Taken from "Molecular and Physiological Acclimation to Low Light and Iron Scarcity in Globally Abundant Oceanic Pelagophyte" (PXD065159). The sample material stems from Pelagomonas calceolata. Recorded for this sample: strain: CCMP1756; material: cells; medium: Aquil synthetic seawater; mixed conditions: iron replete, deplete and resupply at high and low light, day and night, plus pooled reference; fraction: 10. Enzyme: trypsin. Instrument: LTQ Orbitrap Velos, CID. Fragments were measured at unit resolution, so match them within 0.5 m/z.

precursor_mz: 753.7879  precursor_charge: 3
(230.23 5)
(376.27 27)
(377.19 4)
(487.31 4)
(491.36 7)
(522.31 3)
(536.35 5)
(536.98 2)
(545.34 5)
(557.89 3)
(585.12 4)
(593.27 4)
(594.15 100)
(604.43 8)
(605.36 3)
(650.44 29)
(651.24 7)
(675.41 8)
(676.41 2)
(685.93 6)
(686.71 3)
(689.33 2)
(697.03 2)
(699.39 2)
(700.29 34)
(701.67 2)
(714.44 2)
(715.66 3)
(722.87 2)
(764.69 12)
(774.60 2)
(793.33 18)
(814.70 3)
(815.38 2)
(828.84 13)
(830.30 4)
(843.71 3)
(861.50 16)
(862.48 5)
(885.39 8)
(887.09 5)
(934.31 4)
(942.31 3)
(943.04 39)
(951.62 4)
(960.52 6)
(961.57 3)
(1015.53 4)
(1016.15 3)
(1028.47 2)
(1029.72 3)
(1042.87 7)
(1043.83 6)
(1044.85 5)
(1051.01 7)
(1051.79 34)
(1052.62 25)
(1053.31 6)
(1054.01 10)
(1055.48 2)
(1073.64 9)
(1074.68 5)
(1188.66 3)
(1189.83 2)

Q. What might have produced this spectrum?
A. (ac)-SK(tmt)LNK(tmt)DLVEGAIDK(tmt), probability 99%

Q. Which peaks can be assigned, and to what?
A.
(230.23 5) [none]
(376.27 27) [y_1]
(377.19 4) [y_1 isotope]
(487.31 4) [b_2]
(491.36 7) [y_2]
(522.31 3) [none]
(536.35 5) [b_5^2+]
(536.98 2) [none]
(545.34 5) [none]
(557.89 3) [none]
(585.12 4) [none]
(593.27 4) [none]
(594.15 100) [b_6^2+]
(604.43 8) [y_3]
(605.36 3) [y_3 isotope]
(650.44 29) [b_7^2+]
(651.24 7) [none]
(675.41 8) [y_4]
(676.41 2) [y_4 isotope]
(685.93 6) [none]
(686.71 3) [none]
(689.33 2) [none]
(697.03 2) [none]
(699.39 2) [none]
(700.29 34) [b_8^2+]
(701.67 2) [none]
(714.44 2) [none]
(715.66 3) [none]
(722.87 2) [none]
(764.69 12) [b_9^2+ or y_10-H2O^2+]
(774.60 2) [none]
(793.33 18) [b_10^2+]
(814.70 3) [none]
(815.38 2) [none]
(828.84 13) [b_11^2+]
(830.30 4) [none]
(843.71 3) [none]
(861.50 16) [y_6]
(862.48 5) [y_6 isotope]
(885.39 8) [none]
(887.09 5) [y_12^2+]
(934.31 4) [none]
(942.31 3) [none]
(943.04 39) [b_13^2+]
(951.62 4) [none]
(960.52 6) [y_7]
(961.57 3) [y_7 isotope]
(1015.53 4) [none]
(1016.15 3) [none]
(1028.47 2) [none]
(1029.72 3) [none]
(1042.87 7) [none]
(1043.83 6) [none]
(1044.85 5) [none]
(1051.01 7) [none]
(1051.79 34) [none]
(1052.62 25) [none]
(1053.31 6) [none]
(1054.01 10) [none]
(1055.48 2) [none]
(1073.64 9) [y_8]
(1074.68 5) [y_8 isotope]
(1188.66 3) [y_9]
(1189.83 2) [y_9 isotope]

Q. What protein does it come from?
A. Ribosomal protein (PCAL00307_LOCUS3326, A0A7S4E450), residues 2 to 15.

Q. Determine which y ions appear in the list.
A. y1, y2, y3, y4, y6, y7, y8, y9 and y12.

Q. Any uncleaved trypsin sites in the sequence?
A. After K2 and K5; 2 in total.

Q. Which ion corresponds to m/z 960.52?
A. That peak, m/z 960.52, is y_7: the last 7 residues (VEGAIDK), charge 1+.